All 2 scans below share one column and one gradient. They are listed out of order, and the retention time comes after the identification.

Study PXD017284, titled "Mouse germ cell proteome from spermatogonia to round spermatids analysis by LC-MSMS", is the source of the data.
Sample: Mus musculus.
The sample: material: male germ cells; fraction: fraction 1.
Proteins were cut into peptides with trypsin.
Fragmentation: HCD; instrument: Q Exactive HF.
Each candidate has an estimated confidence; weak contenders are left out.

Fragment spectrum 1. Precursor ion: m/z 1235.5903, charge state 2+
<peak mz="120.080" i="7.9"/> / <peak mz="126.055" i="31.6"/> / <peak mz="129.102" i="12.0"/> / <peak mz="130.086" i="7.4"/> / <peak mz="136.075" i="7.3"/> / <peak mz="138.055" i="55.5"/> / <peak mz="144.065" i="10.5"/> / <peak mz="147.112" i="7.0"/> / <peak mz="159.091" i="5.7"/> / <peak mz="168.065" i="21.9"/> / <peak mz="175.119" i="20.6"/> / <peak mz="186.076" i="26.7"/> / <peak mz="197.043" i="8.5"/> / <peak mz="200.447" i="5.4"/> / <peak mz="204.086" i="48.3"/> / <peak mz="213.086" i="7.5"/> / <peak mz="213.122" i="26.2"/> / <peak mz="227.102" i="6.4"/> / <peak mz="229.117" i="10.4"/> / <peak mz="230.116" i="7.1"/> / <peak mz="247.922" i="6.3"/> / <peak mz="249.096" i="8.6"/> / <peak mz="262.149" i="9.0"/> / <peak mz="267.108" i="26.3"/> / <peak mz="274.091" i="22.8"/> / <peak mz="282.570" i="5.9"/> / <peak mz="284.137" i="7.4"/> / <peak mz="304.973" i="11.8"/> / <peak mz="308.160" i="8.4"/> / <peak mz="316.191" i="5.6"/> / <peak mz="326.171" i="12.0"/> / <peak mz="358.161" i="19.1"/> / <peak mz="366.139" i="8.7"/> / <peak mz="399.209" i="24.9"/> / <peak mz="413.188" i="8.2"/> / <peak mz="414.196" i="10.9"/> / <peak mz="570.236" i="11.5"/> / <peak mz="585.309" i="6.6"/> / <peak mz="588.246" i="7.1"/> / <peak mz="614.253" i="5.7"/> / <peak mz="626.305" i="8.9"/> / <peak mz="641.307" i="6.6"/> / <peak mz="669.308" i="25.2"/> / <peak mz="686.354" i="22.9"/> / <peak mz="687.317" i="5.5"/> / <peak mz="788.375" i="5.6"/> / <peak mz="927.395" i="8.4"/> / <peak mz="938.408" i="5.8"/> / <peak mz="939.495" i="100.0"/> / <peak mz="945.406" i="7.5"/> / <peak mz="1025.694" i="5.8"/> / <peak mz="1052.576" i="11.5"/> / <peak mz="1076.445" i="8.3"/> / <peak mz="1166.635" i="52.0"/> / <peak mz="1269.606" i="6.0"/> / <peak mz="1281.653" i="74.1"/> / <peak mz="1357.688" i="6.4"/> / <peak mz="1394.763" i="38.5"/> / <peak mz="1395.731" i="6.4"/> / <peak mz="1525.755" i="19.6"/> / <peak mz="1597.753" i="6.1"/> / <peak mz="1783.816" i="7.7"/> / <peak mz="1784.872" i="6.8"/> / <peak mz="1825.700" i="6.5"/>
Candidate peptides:
1) ETIEDVEEMLN[Deamidated]NLPGVTSVHSR, probability 98%
Peak assignments: 939.495 = y9, 1281.653 = y12, 1166.635 = y11, 1394.763 = y13, 669.308 = b6-H2O, 399.209 = y3, 686.354 = y6, 175.119 = y1, 1525.755 = y14, 358.161 = internal-IED, 326.171 = b3-H2O, 1052.576 = y10, 570.236 = b5-H2O, 229.117 = internal-VE, 262.149 = y2, 927.395 = b8-H2O, 1076.445 = b9, 213.086 = b2-H2O, 945.406 = b8, 588.246 = b5, 585.309 = y5, 316.191 = a3, 687.317 = b6
Recorded at 77.4 min

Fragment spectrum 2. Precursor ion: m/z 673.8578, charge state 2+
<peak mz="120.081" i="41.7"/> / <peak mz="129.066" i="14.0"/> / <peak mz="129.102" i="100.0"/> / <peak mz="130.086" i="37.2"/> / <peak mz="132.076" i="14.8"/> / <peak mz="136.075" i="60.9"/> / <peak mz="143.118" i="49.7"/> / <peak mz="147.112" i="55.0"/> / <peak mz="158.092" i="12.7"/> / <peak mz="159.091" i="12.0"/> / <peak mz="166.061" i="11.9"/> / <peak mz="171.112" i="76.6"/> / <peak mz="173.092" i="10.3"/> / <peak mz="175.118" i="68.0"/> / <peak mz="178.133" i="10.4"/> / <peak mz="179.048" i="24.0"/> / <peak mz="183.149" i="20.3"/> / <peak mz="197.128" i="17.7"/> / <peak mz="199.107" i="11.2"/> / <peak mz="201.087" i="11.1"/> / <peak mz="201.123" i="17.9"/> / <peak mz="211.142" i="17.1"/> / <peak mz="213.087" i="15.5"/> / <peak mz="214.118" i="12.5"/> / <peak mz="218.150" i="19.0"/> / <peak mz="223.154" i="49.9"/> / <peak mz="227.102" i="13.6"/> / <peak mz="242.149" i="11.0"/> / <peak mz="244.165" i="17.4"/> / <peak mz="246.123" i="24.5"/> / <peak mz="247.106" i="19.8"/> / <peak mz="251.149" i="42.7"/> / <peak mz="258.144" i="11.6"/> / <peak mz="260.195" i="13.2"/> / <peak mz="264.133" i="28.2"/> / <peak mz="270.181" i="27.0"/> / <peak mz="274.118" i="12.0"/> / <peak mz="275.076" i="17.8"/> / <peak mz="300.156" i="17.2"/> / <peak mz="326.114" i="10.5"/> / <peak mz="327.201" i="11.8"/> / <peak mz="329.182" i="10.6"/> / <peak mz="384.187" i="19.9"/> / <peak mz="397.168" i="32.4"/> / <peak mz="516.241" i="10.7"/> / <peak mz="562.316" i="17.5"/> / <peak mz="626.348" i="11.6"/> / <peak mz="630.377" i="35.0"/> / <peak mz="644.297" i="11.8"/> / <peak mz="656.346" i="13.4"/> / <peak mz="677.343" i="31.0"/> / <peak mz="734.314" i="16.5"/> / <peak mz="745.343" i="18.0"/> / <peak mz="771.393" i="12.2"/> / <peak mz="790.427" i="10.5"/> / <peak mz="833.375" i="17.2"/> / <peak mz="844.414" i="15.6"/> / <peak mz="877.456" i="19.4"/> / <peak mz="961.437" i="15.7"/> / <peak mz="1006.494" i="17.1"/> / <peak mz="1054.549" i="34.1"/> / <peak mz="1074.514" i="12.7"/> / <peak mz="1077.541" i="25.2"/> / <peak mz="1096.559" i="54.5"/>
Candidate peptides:
1) AVVAESLN[Deamidated]NTSIK, probability 95%
Peak assignments: 129.102 = y1-H2O, 171.112 = b2, 147.112 = y1, 143.118 = a2, 130.086 = y1-NH3, 677.343 = y6, 270.181 = b3, 1077.541 = y10, 877.456 = y8, 562.316 = y5, 300.156 = internal-VAE, 1006.494 = y9, 260.195 = y2, 790.427 = y7
Recorded at 38.7 min